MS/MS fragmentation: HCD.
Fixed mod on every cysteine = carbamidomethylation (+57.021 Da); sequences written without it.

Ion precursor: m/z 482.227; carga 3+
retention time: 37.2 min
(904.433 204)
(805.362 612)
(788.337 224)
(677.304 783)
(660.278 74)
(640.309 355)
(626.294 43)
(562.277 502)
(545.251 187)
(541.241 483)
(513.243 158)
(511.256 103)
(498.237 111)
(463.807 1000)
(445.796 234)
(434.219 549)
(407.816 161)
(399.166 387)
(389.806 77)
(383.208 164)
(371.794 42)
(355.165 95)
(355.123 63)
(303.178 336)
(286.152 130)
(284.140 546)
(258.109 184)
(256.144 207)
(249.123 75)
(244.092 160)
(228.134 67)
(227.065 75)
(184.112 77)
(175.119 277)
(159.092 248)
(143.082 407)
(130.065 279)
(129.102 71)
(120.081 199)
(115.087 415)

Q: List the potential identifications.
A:
* AADPWVQDQMQR [confident, 99%]

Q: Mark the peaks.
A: [(115.087, "a2+"), (143.082, "b2+"), (159.092, "imm(W)"), (175.119, "y1+"), (228.134, "internal-VQ"), (244.092, "internal-QD"), (256.144, "internal-PW-CO"), (258.109, "b3+"), (284.140, "internal-PW"), (286.152, "y2-NH3+"), (303.178, "y2+"), (355.165, "b4+"), (383.208, "internal-PWV"), (399.166, "internal-DPW"), (434.219, "y3+"), (498.237, "internal-DPWV"), (513.243, "a5+"), (541.241, "b5+"), (545.251, "y4-NH3+"), (562.277, "y4+"), (626.294, "internal-PWVQD"), (640.309, "b6+"), (660.278, "y5-NH3+"), (677.304, "y5+"), (788.337, "y6-NH3+"), (805.362, "y6+"), (904.433, "y7+")]

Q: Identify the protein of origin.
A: NudC domain-containing protein 2 (NUDCD2, Q8WVJ2), residues 109 to 120.

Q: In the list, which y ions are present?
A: y1, y2, y3, y4, y5, y6 and y7.

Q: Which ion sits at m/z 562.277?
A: What appears at m/z 562.277 is y4+, namely the last 4 residues (QMQR), charge 1+.

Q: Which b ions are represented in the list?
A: b2, b3, b4, b5 and b6.